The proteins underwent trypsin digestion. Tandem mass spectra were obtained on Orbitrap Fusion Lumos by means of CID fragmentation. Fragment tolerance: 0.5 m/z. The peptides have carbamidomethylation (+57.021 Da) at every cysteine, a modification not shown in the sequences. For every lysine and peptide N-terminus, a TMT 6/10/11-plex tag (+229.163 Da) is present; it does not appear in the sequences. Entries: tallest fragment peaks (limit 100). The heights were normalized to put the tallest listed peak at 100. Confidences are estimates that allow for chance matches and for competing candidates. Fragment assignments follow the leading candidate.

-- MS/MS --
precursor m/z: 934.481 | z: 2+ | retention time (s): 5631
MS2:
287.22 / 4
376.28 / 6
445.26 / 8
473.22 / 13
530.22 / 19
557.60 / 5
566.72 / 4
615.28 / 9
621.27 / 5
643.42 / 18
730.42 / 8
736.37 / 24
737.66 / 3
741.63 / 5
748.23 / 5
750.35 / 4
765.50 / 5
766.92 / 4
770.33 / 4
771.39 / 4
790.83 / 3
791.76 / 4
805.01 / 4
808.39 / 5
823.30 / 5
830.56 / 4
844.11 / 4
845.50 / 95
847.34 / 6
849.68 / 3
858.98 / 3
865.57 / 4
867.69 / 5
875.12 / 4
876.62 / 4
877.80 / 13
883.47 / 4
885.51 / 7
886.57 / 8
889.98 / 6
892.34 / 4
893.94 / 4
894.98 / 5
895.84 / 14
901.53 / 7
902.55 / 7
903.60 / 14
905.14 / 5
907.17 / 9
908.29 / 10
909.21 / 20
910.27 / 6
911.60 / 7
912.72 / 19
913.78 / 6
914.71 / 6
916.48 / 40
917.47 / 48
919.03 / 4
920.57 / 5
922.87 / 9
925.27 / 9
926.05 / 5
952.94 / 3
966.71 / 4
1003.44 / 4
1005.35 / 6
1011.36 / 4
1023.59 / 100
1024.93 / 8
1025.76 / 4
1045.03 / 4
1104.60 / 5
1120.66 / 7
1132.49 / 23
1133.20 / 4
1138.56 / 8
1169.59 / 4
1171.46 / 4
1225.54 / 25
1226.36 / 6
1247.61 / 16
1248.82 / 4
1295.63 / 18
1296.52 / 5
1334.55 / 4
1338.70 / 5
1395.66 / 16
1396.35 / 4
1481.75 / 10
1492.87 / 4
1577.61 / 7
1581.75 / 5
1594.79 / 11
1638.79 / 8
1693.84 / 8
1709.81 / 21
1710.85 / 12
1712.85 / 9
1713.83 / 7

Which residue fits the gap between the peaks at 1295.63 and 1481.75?
Subtraction gives 186.12, which matches the residue mass of tryptophan (W) (186.08).

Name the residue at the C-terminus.
R = arginine.

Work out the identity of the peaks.
287.22 b1 | 445.26 a2 | 473.22 b2 | 530.22 b3 | 615.28 a4 | 643.42 b4 | 730.42 b5 | 736.37 y5 | 845.50 b6 | 865.57 y6 | 902.55 b7 | 925.27 parent-H2O^2+ | 1003.44 b8 | 1023.59 y8 | 1132.49 b9 | 1138.56 y9 | 1225.54 y10 | 1226.36 y10 isotope | 1295.63 b10 | 1296.52 b10 isotope | 1338.70 y11 | 1395.66 y12 | 1481.75 b11 | 1581.75 y13 | 1594.79 b12 | 1693.84 b13

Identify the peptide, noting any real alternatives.
GWGISDGTEYWIVR
Posterior probability: 0.99

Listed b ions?
b1, b2, b3, b4, b5, b6, b7, b8, b9, b10, b11, b12 and b13.